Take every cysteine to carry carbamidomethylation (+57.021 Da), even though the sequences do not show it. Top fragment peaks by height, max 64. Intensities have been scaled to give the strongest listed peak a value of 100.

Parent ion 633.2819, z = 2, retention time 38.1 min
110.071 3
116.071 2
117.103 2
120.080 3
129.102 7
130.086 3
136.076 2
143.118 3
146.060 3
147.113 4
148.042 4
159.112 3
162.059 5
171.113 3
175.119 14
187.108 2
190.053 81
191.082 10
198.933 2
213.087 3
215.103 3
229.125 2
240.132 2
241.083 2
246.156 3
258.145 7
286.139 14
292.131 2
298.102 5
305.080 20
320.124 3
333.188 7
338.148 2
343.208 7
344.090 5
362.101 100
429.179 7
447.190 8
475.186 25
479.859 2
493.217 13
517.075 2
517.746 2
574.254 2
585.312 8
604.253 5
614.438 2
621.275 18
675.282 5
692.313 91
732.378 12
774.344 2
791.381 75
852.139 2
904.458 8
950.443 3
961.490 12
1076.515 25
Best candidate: (+42.01)-M(+15.99)DGLVAQCSAR
Match probability: 99%
Runners-up: none found
Elemental formula: C49H84N16O19S2; Precursor error: -3.8 ppm; Explained intensity: 82%; Protein match: Arginine--tRNA ligase, cytoplasmic (Rars1, Q9D0I9); Position in protein: 1-11; Protein's organism: Mus musculus
Fragment ions:
GL-CO internal 143.118
a1 162.059
GL internal 171.113
y1 175.119
b1 190.053
b2-CH4SO 241.083
y2 246.156
DGL internal 286.139
b3-CH4SO 298.102
b2 305.080
y3 333.188
y6-NH3²⁺ 338.148
b3-H2O 344.090
b3 362.101
a4 447.190
b4 475.186
y4 493.217
b5 574.254
y5-NH3 604.253
y5 621.275
y6-NH3 675.282
y6 692.313
y7 791.381
y8 904.458
y9 961.490
y10 1076.515

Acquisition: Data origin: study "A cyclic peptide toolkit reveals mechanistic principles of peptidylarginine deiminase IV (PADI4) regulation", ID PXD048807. The sample is from Mus musculus. Conditions of this sample: strain: E14 mouse embryonic stem cells; material: cell lysate; genotype: stable expression of human PADI4; extract: cyclic peptide pull-down. Protein cleavage by trypsin. Acquired on Q Exactive with HCD.